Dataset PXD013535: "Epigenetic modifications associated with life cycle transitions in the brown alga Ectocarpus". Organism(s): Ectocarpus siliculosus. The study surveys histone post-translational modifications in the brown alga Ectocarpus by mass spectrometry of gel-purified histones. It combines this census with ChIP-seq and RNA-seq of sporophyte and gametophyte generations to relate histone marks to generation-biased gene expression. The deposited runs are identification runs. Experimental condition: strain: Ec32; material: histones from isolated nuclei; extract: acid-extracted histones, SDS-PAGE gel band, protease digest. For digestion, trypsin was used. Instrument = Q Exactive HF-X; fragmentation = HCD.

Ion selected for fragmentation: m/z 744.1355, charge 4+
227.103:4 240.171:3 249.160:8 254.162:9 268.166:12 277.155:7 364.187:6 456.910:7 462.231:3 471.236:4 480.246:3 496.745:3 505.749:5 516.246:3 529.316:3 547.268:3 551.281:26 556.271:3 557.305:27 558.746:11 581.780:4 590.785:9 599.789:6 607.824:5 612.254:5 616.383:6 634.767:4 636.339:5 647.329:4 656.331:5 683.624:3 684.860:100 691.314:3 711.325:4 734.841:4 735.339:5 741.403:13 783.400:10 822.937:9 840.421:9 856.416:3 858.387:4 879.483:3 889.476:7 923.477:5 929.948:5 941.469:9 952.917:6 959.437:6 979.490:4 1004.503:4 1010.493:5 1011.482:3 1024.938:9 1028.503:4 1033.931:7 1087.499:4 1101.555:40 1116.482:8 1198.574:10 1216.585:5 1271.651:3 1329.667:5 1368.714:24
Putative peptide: ERATVPEGTSTSIYIPGLPDSADKEAIR
Conf.: 0.99
Modifications: none
Elemental formula: C128H209N35O46
Calculated monoisotopic mass: 2972.5091 Da
Precursor mass error: +1.3 ppm
Share of listed intensity explained: 74%
Protein: Polyadenylate binding protein (Esi_0023_0153, D8LJ02)
Organism: Ectocarpus siliculosus
Labelled peaks: 227.103 [internal-PE], 249.160 [internal-IY-28], 268.166 [internal-IPG], 277.155 [internal-IY], 364.187 [internal-SIY], 456.910 [y13^3+], 462.231 [b9-18^2+], 471.236 [b9^2+], 480.246 [internal-PGLPD], 505.749 [b10-18^2+], 551.281 [y10^2+], 556.271 [b11-18^2+], 557.305 [b5], 599.789 [b12-18^2+], 607.824 [y11^2+], 616.383 [y5], 636.339 [y12^2+], 656.331 [b13-18^2+], 684.860 [y13^2+], 741.403 [y14^2+], 783.400 [b7], 822.937 [y15^2+], 840.421 [b8], 879.483 [y16^2+], 889.476 [y8], 941.469 [b9], 1004.503 [y9], 1010.493 [b10-18], 1011.482 [b10-17], 1028.503 [b10], 1101.555 [y10], 1198.574 [b12-18], 1216.585 [b12], 1271.651 [y12], 1329.667 [b13], 1368.714 [y13]